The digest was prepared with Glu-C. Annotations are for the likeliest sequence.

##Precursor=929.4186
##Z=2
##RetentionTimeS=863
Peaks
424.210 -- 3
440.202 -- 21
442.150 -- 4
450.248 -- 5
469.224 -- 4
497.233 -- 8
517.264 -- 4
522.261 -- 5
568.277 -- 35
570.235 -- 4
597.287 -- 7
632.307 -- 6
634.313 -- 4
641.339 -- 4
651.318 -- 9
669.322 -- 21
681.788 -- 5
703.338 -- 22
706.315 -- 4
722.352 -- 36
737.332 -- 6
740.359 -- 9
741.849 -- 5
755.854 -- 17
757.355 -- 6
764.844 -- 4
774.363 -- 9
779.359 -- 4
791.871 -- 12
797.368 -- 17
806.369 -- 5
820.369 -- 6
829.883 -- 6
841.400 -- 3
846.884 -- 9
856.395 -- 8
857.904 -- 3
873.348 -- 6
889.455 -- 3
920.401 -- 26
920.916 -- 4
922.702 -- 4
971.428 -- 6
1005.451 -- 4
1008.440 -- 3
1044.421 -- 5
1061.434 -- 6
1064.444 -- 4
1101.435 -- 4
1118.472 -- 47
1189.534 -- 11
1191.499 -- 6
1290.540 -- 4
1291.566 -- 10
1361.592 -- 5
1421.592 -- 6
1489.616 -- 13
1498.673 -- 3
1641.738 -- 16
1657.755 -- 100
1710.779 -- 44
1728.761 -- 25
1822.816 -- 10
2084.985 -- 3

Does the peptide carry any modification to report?
Yes, record acetylation on the N-terminus.

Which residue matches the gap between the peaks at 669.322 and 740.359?
Gap: 71.037 | Match: alanine (A) | Residue mass: 71.037

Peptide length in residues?
Length: 20 residues.

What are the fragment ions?
517.264: y4 | 632.307: y5 +D | 703.338: y6 +A | 774.363: y7 +A | 1061.434: y10 +GDD | 1118.472: y11 +G | 1290.540: y13 +TA | 1361.592: y14 +A | 1657.755: y18 | 1728.761: y19 +A | 497.233: b6 | 568.277: b7 +A | 669.322: b8 +T | 740.359: b9 +A | 797.368: b10 +G | 806.369: b18 2+ | 1710.779: b19 +V | 757.355: y7-NH3 | 1044.421: y10-NH3 | 1101.435: y11-NH3 | 820.369: y18-H2O 2+ | 856.395: y19-NH3 2+ | 651.318: b8-H2O | 722.352: b9-H2O | 779.359: b10-H2O | 846.884: b19-H2O 2+ | 920.401: p-H2O 2+ | 920.916: p-NH3 2+

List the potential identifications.
[+42.0106]-SAPAAGATAGGDDAADRNVE
Reliability: almost certain
Runners-up: nothing close

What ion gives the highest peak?
m/z 1657.755 is identified as y18, representing the last 18 residues (PAAGATAGGDDAADRNVE), charge 1+.

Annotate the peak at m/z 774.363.
Ion: y7. m/z: 774.363. Corresponds to the last 7 residues (AADRNVE), charge 1+.